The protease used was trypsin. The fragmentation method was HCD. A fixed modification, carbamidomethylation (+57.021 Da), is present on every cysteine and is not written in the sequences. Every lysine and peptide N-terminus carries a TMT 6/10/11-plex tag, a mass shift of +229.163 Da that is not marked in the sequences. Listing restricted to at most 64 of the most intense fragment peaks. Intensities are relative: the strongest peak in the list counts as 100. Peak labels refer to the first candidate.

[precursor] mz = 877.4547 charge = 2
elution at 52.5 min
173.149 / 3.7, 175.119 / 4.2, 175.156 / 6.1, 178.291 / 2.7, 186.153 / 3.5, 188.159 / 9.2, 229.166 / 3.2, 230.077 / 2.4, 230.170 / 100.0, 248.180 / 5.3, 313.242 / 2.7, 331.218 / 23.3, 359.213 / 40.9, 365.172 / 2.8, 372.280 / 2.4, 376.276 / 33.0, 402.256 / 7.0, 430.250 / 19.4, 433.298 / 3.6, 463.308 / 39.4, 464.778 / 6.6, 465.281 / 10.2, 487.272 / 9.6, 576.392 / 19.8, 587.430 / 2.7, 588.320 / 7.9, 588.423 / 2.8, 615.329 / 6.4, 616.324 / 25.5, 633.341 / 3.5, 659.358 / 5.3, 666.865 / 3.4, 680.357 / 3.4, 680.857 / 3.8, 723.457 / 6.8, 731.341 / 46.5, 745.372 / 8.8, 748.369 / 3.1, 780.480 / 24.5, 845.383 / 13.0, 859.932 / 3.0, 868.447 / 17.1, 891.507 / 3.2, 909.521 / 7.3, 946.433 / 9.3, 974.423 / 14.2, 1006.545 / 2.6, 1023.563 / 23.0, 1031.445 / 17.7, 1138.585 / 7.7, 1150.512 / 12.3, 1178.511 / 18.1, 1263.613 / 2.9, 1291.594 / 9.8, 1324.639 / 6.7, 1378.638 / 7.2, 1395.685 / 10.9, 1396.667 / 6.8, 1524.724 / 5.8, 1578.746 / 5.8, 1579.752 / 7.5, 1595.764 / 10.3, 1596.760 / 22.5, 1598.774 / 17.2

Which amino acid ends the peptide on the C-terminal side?
That is lysine (K).

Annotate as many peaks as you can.
376.276: y1 +K | 463.308: y2 +S | 576.392: y3 +L | 723.457: y4 +F | 780.480: y5 +G | 909.521: y6 +E | 1023.563: y7 +N | 1138.585: y8 +D | 1324.639: y10 +GE | 1395.685: y11 +A | 359.213: b1 +E | 430.250: b2 +A | 487.272: b3 +G | 731.341: b5 +ED | 845.383: b6 +N | 974.423: b7 +E | 1031.445: b8 +G | 1178.511: b9 +F | 1291.594: b10 +L | 1378.638: b11 +S | 891.507: y6-H2O | 1006.545: y7-NH3 | 331.218: a1 | 402.256: a2 | 946.433: a7 | 1150.512: a9 | 868.447: parent-H2O^2 | 230.077: internal-DN | 230.170: cleaved tag

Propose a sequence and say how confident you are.
  EAGEDNEGFLSK [secure, 99%]

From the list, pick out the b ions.
b1, b2, b3, b5, b6, b7, b8, b9, b10 and b11.

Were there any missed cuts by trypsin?
Missed cleavages: none.

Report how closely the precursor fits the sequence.
By calculation the m/z is 877.4541, which means an error of +0.7 ppm.

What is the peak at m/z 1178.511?
The peak at m/z 1178.511 is the ion b9, which here means the first 9 residues (EAGEDNEGF), charge 1+.